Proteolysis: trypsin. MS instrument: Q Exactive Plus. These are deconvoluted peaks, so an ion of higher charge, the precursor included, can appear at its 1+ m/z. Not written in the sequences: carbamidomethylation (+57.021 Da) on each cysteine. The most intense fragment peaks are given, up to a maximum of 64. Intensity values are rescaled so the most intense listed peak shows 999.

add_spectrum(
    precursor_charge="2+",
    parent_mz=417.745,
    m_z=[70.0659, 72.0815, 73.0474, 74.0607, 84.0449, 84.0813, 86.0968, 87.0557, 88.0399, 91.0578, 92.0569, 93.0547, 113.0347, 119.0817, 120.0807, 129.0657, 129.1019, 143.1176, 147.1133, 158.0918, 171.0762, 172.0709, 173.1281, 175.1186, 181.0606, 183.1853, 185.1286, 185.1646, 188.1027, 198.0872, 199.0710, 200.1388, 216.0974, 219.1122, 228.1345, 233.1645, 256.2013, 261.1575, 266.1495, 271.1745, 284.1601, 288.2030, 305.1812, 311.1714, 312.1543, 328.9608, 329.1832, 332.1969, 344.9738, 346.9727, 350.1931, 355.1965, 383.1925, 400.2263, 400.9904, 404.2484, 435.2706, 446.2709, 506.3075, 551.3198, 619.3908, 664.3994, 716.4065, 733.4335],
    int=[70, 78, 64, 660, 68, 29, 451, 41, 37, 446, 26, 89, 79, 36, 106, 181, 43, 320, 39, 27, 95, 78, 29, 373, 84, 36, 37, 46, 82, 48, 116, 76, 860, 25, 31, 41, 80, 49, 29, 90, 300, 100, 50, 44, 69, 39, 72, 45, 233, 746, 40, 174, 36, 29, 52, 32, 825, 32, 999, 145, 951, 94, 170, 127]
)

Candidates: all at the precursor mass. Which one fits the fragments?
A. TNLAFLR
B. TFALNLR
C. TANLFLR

Answer: A
Series b and y, matched ions: 8 for A, 3 for B and 5 for C.

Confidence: 99%
Labelled peaks: 74.0607 a1 | 86.0968 imm L/I | 87.0557 imm N | 120.0807 imm F | 158.0918 y1-NH3 | 175.1186 y1 | 185.1286 internal LA | 188.1027 a2 | 198.0872 b2-H2O | 199.0710 b2-NH3 | 200.1388 internal NL-CO | 216.0974 b2 | 219.1122 internal AF | 228.1345 internal NL | 233.1645 internal FL-CO | 261.1575 internal FL | 271.1745 y2-NH3 | 288.2030 y2 | 311.1714 b3-H2O | 312.1543 b3-NH3 | 329.1832 b3 | 332.1969 internal LAF | 383.1925 b4-NH3 | 435.2706 y3 | 506.3075 y4 | 619.3908 y5 | 716.4065 y6-NH3 | 733.4335 y6